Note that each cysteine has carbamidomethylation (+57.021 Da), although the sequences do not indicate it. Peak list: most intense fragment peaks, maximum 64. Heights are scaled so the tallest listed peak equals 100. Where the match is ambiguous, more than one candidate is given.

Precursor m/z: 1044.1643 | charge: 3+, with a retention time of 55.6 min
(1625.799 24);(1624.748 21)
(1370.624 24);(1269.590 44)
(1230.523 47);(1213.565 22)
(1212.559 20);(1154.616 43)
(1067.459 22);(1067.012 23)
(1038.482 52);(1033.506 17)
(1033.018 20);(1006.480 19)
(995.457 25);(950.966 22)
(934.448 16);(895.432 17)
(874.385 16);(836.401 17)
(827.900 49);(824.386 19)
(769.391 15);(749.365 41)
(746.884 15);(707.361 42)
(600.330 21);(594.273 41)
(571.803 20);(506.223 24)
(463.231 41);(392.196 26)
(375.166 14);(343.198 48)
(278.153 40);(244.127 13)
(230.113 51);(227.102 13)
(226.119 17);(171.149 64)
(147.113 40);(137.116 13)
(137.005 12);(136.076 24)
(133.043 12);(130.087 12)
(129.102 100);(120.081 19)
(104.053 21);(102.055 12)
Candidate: DKFDGRPTKPPPNSYSLYCAELMANMK
Match confidence: confident, 99%
PTMs: only the fixed ones; Theoretical neutral mass: 3129.4722 Da; Precursor error: -0.4 ppm; Bond coverage: 14 of 26; Protein: Nucleolar transcription factor 1 (UBTF, P17480); Location: 291-317; Order not shown by the fragments: D1-K2, G5-P10, P11-S14, Y15-L17, C19-A20
Assigned peaks:
mz,ion
102.055,imm E
104.053,imm M
120.081,imm F
129.102,y1-H2O
130.087,y1-NH3
133.043,imm C(cam)
136.076,imm Y
147.113,y1
226.119,b2-H2O
227.102,b2-NH3
244.127,b2
278.153,y2
375.166,y3-NH3
392.196,y3
463.231,y4
506.223,b4
571.803,b10^2
594.273,y5
707.361,y6
769.391,b14^2
836.401,y7
950.966,b17^2
1038.482,precursor-NH3^3
1067.459,y9
1212.559,b21^2
1230.523,y10
1370.624,y24^2

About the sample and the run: The sample under study is from Homo sapiens. Sample details: strain: HEK293T; material: nuclear extract pull-down; extract: mononucleosome pull-down, in-gel digest; bait: H2AK119ub1 mononucleosome and unmodified H2A mononucleosome mixed. The protein sample was treated with trypsin for digestion. The measurements used Q Exactive as the mass spectrometer and HCD for fragmentation.